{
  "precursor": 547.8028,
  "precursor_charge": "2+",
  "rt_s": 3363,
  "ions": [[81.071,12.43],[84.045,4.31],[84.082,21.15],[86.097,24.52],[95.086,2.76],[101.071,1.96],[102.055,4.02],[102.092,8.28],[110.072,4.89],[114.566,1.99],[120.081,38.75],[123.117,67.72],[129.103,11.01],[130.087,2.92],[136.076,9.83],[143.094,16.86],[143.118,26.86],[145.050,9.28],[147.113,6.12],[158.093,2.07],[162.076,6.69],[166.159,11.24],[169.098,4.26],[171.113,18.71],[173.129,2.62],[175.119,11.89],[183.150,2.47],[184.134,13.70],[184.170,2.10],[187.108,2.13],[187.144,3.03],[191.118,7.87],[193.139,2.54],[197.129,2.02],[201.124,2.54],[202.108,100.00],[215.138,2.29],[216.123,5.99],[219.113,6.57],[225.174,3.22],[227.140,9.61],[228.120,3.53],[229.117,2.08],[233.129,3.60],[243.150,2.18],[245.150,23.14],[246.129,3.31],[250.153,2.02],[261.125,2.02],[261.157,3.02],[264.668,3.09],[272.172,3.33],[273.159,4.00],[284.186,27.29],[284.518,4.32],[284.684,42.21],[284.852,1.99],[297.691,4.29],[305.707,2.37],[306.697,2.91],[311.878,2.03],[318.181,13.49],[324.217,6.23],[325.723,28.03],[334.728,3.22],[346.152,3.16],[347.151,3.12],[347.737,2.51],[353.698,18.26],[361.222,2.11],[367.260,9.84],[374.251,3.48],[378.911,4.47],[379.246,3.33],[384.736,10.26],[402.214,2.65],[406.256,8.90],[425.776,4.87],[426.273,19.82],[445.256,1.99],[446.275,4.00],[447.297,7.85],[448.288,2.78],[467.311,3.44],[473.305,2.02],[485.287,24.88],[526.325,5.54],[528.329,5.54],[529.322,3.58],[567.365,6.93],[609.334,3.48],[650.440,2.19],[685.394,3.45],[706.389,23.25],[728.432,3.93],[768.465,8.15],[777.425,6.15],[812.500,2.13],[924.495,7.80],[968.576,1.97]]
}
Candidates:
* AVFAPYGTLR, 99%
Chemical formula: C52H79N13O13
Calculated mass: 1093.5920 Da
Mass error: -0.9 ppm
Bonds covered: 6 of 9
Source protein: Trinucleotide repeat containing 4, isoform CRA_d (Esi_0289_0017, D7FV60)
Residues: 149-158
Measured neutral mass: 1093.591 Da
Residues the ladder does not order: A1-V2, G7-L9
Peaks accounted for: imm. F 120.08, a2 143.12, imm. L/I 86.10, y6 706.39, b2 171.11, y6^2+ 353.70, b3 318.18, y1 175.12, imm. Y 136.08, y8 924.50, y7 777.43, y4 446.28, y5 609.33, y1-17 158.09

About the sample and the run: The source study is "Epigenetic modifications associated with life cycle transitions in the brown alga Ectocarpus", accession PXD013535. Sample species: Ectocarpus siliculosus. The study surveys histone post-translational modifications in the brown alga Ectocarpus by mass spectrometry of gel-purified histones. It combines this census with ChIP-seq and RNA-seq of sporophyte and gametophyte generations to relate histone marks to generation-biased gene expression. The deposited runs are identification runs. Conditions of this sample: strain: Ec32; material: histones from isolated nuclei; extract: acid-extracted histones, SDS-PAGE gel band, protease digest. The sample was digested using trypsin. The fragmentation method was HCD, and the measurements were made on Q Exactive HF-X.